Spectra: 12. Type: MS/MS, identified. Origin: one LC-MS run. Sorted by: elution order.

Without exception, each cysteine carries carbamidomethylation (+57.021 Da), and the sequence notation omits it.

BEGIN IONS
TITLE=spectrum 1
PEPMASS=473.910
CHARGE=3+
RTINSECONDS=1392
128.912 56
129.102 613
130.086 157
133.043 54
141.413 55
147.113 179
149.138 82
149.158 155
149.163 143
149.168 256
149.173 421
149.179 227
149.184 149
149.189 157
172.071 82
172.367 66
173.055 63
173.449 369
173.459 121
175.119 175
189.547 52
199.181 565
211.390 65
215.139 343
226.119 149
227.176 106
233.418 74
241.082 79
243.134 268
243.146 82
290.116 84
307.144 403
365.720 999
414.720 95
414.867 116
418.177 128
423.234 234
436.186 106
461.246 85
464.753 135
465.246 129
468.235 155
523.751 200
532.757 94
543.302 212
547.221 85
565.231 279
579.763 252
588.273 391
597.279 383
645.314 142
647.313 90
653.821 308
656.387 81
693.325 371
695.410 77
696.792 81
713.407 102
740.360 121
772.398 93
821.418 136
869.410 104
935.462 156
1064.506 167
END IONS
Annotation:
y1-H2O 129.102
y1-NH3 130.086
Imm-C(cam) 133.043
y1 147.113
a2 199.181
b2 227.176
y2-NH3 290.116
y2 307.144
y3-H2O 418.177
y3 436.186
y7++ 468.235
y8-H2O++ 523.751
y8++ 532.757
y4-H2O 547.221
y4 565.231
y9-H2O++ 588.273
y9++ 597.279
y10++ 653.821
y5 693.325
y6 821.418
y7 935.462
y8 1064.506
Leading candidate: ILEENKKEECK, probability 99%
Modified residues: only the fixed ones
Taxon: Fusobacterium nucleatum
Measured neutral mass: 1418.708 Da

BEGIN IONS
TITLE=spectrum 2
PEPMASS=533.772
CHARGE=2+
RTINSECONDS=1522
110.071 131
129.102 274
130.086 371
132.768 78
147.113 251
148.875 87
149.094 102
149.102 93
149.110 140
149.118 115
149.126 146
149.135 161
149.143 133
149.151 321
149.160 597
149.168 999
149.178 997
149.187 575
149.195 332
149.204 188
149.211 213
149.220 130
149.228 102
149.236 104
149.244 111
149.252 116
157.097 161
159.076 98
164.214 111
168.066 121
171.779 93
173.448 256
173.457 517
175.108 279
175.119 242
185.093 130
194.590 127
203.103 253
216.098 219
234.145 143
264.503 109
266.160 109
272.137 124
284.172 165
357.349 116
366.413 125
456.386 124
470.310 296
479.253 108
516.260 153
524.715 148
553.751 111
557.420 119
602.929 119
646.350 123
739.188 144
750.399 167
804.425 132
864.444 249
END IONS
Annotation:
y1-H2O 129.102
y1-NH3 130.086
y1 147.113
a2 175.108
b2-H2O 185.093
b2 203.103
y2 234.145
y7 750.399
y8 864.444
Leading candidate: TTNTNISTSK, probability 90%
Modified residues: none
Taxon: Fusobacterium nucleatum
Measured neutral mass: 1065.529 Da

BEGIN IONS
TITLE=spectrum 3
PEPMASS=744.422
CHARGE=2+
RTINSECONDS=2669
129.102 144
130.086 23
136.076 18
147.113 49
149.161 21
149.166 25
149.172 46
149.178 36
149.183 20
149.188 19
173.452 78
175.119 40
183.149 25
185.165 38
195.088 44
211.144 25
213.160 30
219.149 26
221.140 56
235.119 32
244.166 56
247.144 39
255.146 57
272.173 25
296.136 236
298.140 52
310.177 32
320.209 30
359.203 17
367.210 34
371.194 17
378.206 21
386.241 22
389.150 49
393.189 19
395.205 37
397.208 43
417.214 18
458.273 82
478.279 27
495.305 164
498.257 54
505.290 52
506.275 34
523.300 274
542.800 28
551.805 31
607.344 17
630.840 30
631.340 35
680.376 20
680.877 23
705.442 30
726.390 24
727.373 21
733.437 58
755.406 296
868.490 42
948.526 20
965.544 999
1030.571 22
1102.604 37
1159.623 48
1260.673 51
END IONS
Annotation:
y1 175.119
int(GH) 195.088
b2-NH3 211.144
int(HP) 235.119
y2-NH3 255.146
y2 272.173
int(TGH) 296.136
int(PAE) 298.140
y3 359.203
y7++ 378.206
b4 386.241
int(TGHP) 393.189
int(VTGH) 395.205
int(PAEV) 397.208
y4 458.273
a5 495.305
b5-H2O 505.290
b5-NH3 506.275
b5 523.300
y10-H2O++ 542.800
y10++ 551.805
int(PIPAEV) 607.344
y12++ 630.840
y12++ isotope 631.340
y13++ 680.376
y13++ isotope 680.877
a7 705.442
b7 733.437
y7 755.406
y8 868.490
y9-NH3 948.526
y9 965.544
b10 1030.571
y10 1102.604
y11 1159.623
y12 1260.673
Leading candidate: KVTGHPIPAEVSPR, probability 99%
Modified residues: none
Taxon: Fusobacterium nucleatum
Measured neutral mass: 1486.829 Da

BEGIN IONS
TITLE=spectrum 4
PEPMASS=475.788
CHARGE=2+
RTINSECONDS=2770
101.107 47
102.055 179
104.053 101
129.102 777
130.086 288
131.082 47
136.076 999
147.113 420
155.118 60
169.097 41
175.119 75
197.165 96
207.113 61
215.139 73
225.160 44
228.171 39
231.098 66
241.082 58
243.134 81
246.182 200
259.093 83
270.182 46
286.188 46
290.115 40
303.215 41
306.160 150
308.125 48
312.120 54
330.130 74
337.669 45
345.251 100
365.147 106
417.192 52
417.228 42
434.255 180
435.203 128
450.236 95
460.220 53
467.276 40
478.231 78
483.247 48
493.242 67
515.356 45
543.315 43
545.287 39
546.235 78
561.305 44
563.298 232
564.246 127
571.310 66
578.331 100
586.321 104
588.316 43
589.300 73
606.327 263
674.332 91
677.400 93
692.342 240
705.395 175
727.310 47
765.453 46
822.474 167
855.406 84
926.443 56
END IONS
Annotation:
a1 101.107
y1-H2O 129.102
y1-NH3 130.086
Imm-Y 136.076
y1 147.113
b2-NH3 169.097
y2-H2O 228.171
y2 246.182
int(GIV) 270.182
int(GSY-H2O) 290.115
int(GSY) 308.125
y3 345.251
int(GSYG) 365.147
precursor-NH3++ 467.276
b5 493.242
y5 515.356
a6 578.331
b6-H2O 588.316
b6-NH3 589.300
b6 606.327
a7 677.400
b7 705.395
y7 765.453
y8 822.474
Leading candidate: KGSYGIVVK, probability 99%
Modified residues: none
Taxon: Fusobacterium nucleatum
Measured neutral mass: 949.561 Da
Looks chimeric with: KIEEAYEEMRK, 3+, precursor 475.91. Ions: y2 303.215, y3 434.255, y4 563.298, b5 571.310, y5 692.342, y6 855.406, y7 926.443

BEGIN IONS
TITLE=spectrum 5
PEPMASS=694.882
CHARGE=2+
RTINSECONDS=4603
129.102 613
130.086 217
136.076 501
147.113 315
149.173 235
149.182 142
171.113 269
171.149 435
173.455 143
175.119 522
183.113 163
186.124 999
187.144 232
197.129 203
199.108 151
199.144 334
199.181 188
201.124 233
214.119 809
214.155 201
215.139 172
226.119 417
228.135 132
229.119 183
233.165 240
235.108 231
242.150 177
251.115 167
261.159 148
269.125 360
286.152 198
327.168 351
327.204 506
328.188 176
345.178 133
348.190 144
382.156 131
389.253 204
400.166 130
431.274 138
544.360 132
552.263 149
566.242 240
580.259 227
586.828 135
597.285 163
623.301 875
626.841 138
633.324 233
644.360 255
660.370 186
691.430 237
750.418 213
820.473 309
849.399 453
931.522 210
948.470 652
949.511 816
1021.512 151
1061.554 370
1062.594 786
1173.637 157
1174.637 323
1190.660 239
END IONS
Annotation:
a2 171.113
y1 175.119
b2 199.108
b3 327.168
y3 431.274
y4 544.360
b5-NH3 552.263
y9-H2O++ 586.828
y10++ 644.360
y5 691.430
y6 820.473
y7 949.511
y8 1062.594
y9-NH3 1173.637
y9 1190.660
Leading candidate: TPQIEEFIQKR, probability 99%
Modified residues: none
Taxon: Fusobacterium nucleatum
Measured neutral mass: 1387.749 Da
Looks chimeric with: NVLIVTDEDTIR, 2+, precursor 694.38. Ions: b2 214.119, b3 327.204, y3 389.253, y5 633.324, y7 849.399, y8 948.470, y9 1061.554, y10 1174.637

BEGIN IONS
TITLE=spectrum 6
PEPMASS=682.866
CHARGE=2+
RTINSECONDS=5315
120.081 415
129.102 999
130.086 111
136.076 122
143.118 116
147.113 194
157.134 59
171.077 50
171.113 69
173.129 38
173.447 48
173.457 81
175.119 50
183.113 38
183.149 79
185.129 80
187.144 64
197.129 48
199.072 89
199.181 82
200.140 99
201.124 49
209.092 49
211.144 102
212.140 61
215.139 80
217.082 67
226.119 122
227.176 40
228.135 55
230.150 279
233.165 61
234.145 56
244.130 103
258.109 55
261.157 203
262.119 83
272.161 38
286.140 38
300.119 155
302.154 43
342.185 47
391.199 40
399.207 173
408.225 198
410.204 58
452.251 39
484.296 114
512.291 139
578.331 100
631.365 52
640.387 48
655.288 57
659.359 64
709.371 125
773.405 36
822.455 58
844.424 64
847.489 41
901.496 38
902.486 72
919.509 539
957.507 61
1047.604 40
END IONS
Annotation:
Imm-F 120.081
y1-H2O 129.102
y1-NH3 130.086
y1 147.113
a2 201.124
y2-NH3 244.130
y2 261.157
y3-NH3 391.199
y3 408.225
b7 844.424
b8 957.507
Leading candidate: DLQKLDMLFNK, probability 90%
Modified residues: none
Taxon: Fusobacterium nucleatum
Measured neutral mass: 1363.717 Da

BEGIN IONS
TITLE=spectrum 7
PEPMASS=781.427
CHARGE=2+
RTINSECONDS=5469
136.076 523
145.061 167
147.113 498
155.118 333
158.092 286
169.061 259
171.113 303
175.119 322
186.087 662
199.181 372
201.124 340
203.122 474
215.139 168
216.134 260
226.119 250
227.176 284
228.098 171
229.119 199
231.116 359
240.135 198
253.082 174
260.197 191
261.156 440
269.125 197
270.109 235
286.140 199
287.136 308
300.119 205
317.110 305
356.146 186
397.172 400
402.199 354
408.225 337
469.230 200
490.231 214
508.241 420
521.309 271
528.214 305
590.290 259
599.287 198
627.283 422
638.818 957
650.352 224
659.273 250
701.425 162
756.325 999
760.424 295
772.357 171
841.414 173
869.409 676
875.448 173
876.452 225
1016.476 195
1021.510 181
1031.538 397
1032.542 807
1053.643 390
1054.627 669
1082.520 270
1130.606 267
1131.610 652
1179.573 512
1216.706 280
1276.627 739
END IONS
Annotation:
Imm-Y 136.076
y1 147.113
y2 260.197
b4-H2O 490.231
b4 508.241
y9 1054.627
Leading candidate: YSKEPEELLNVLK, probability 90%
Modified residues: none
Taxon: Fusobacterium nucleatum
Measured neutral mass: 1560.839 Da
Looks chimeric with: NATPPSDMVEIFNK, 2+, precursor 781.88. Ions: b2 186.087, y2 261.156, b3 287.136, y3 408.225, y4 521.309, y5 650.352, y9 1082.520, y10 1179.573, y11 1276.627

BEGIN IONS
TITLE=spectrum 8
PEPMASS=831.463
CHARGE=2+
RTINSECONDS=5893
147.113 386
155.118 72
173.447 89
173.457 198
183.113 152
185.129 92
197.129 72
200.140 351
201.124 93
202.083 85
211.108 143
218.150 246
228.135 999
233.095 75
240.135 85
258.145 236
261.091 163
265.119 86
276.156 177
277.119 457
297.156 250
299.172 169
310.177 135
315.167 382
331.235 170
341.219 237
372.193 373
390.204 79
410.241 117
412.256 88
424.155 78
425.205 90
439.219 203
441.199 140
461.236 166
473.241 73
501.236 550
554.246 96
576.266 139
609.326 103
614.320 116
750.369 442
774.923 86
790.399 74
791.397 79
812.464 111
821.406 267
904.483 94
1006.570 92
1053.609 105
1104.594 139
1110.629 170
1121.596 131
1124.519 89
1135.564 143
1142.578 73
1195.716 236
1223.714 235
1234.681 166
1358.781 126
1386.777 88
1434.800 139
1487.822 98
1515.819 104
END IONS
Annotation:
y1 147.113
int(SI-H2O) 183.113
a2 200.140
int(SI) 201.124
int(NS) 202.083
b2-NH3 211.108
b2 228.135
y2-H2O 258.145
y2 276.156
b3-H2O 297.156
int(IQG) 299.172
b3 315.167
b4-H2O 410.241
y3 439.219
y5 609.326
y13++ 774.923
b7 812.464
y8 1006.570
b9 1053.609
b10 1110.629
y9 1121.596
a11 1195.716
b11 1223.714
y10 1234.681
a12 1358.781
b12 1386.777
y12 1434.800
a13 1487.822
b13 1515.819
Leading candidate: INSIIDRIQGLYEK, probability 99%
Modified residues: none
Taxon: Fusobacterium nucleatum
Measured neutral mass: 1660.911 Da
Looks chimeric with: LNLALSNIAPVEDYK, 2+, precursor 830.45. Ions: y2 310.177, b3 341.219, b4 412.256, y3 425.205, y4 554.246, y6 750.369, y7 821.406, y10 1135.564

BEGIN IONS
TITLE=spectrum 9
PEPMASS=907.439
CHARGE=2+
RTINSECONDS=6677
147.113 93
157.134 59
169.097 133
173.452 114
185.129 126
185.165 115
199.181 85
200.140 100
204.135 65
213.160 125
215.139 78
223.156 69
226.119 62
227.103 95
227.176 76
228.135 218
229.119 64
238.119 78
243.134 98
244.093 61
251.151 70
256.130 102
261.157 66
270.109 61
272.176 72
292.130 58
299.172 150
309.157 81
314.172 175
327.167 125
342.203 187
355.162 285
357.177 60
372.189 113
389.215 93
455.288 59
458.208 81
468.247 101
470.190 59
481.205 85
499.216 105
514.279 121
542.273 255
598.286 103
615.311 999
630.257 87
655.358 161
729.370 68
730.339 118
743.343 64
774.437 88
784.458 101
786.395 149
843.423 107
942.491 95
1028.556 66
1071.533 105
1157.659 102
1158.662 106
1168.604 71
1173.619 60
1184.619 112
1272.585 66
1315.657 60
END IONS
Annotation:
y1 147.113
int(PAS-H2O) 238.119
int(PAS) 256.130
y2 261.157
b3 270.109
int(PASA) 327.167
int(LEV) 342.203
int(PEQ) 355.162
y3-NH3 372.189
y3 389.215
int(LEVL) 455.288
int(PASAM) 458.208
int(DPEQ) 470.190
b6-H2O 481.205
b6 499.216
y5-NH3 598.286
y5 615.311
b7 630.257
y6 730.339
b8 743.343
y7 843.423
y8 942.491
y9 1071.533
y10 1184.619
y11 1315.657
Leading candidate: GDPASAMLEVLDPEQNK, probability 99%
Modified residues: none
Taxon: Fusobacterium nucleatum
Measured neutral mass: 1812.863 Da
Looks chimeric with: SGFIHIPYLPEQIIGK, 2+, precursor 906.51. Ions: y2 204.135, b3 292.130, b5 542.273, b6 655.358, y7 784.458, b9 1028.556, y10 1157.659

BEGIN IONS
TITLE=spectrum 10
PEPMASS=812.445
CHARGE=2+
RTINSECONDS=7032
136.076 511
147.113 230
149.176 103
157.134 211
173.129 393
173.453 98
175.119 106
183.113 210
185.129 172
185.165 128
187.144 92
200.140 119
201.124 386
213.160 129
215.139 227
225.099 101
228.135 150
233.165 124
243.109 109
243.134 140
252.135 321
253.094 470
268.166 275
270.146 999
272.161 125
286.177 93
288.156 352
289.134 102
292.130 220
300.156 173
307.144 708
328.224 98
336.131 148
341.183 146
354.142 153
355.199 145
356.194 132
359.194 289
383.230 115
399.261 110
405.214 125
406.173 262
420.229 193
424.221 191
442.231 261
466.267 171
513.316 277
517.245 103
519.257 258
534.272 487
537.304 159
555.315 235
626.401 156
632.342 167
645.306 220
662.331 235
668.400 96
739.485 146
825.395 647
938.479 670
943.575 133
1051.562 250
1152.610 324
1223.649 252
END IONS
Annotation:
Imm-Y 136.076
y1 147.113
int(LA-CO) 157.134
a2 173.129
b2-H2O 183.113
int(LA) 185.129
int(TI-CO) 187.144
int(NI-CO) 200.140
b2 201.124
int(TI) 215.139
int(NI) 228.135
int(QN) 243.109
int(LAT-H2O) 268.166
b3-H2O 270.146
int(SLA) 272.161
int(LAT) 286.177
b3 288.156
y2-H2O 289.134
int(YQ) 292.130
y2 307.144
int(TII) 328.224
int(QNI) 356.194
int(SSLA) 359.194
b4-H2O 383.230
int(LATI) 399.261
int(IYQ) 405.214
int(YQN) 406.173
y3 420.229
y4-NH3 517.245
int(IYQN) 519.257
y4 534.272
b6-H2O 555.315
y5-NH3 645.306
y5 662.331
b7-H2O 668.400
y6 825.395
y7 938.479
y8 1051.562
y9 1152.610
y10 1223.649
Leading candidate: ISSLATIIYQNICK, probability 99%
Modified residues: only the fixed ones
Taxon: Fusobacterium nucleatum
Measured neutral mass: 1622.875 Da

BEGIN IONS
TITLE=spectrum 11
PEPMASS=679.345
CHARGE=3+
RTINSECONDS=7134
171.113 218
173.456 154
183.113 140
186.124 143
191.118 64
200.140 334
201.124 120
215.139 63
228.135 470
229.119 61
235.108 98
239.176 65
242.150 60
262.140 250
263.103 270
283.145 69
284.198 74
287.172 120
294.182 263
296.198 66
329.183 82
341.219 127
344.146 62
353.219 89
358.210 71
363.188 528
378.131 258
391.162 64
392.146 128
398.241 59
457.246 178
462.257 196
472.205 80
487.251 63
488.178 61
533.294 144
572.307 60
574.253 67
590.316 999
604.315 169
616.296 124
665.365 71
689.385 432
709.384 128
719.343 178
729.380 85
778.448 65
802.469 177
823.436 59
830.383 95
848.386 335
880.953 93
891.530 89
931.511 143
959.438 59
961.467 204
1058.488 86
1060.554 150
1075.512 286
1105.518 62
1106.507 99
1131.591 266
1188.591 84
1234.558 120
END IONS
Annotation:
int(VT-H2O) 183.113
int(GK) 186.124
int(KA) 200.140
int(VT) 201.124
int(LT) 215.139
int(VGA) 228.135
int(DL) 229.119
int(FD-CO) 235.108
y2 262.140
int(FD) 263.103
int(TGK) 287.172
int(KAE) 329.183
int(LVGA) 341.219
int(DDL) 344.146
int(TGKA) 358.210
y3 363.188
int(FDD) 378.131
b4 391.162
y4 462.257
b5-H2O 488.178
y5 533.294
y6-H2O 572.307
y6 590.316
y7 689.385
y14++ 709.384
y8 802.469
y16++ 823.436
y17++ 880.953
y9 931.511
y10 1060.554
b11 1105.518
y11 1131.591
b12 1234.558
Leading candidate: GAFDDLTGKAEELVGAVTDK, probability 99%
Modified residues: none
Taxon: Fusobacterium nucleatum
Measured neutral mass: 2035.013 Da
Looks chimeric with: GLLNIEDFYFK, 2+, precursor 679.85. Ions: b2 171.113, b3 284.198, y2 294.182, b4 398.241, y3 457.246, y4 604.315, y5 719.343, y6 848.386, y7 961.467, y8 1075.512, y9 1188.591

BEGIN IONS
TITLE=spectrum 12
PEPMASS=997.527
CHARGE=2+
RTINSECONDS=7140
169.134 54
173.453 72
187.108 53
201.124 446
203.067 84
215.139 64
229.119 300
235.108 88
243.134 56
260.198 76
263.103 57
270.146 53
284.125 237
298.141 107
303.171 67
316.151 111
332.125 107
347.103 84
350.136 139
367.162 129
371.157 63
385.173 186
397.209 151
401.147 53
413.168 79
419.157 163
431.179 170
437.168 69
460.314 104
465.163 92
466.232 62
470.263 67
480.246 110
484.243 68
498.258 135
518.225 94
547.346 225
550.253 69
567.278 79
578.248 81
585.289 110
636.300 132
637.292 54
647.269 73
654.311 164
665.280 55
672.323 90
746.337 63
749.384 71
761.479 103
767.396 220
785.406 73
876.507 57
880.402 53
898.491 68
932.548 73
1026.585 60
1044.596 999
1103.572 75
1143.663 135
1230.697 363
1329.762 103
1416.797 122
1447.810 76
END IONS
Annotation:
int(SV) 187.108
a2 201.124
int(SD) 203.067
int(TI) 215.139
b2 229.119
int(FS) 235.108
y2 260.198
int(DF) 263.103
int(PAD) 284.125
b3-H2O 298.141
b3 316.151
int(SDF-H2O) 332.125
int(SDF) 350.136
int(PADT) 385.173
b4-H2O 413.168
b4 431.179
int(SDFS) 437.168
y4 460.314
int(PADTI) 498.258
y5 547.346
a5 550.253
b5 578.248
int(PADTIS) 585.289
b6-H2O 647.269
b6 665.280
b7-H2O 746.337
y7 761.479
y8 876.507
y10-H2O 1026.585
y10 1044.596
y11 1143.663
y12 1230.697
y13 1329.762
y14 1416.797
Leading candidate: DISDFSVSVPADTISSIIK, probability 90%
Modified residues: none
Taxon: Fusobacterium nucleatum
Measured neutral mass: 1993.039 Da

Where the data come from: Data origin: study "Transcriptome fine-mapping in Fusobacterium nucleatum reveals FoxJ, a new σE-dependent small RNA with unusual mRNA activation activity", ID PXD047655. The sample analysed here came from Fusobacterium nucleatum subsp. nucleatum ATCC 23726. Protein cleavage by trypsin. Spectra were recorded on Orbitrap Fusion using HCD fragmentation.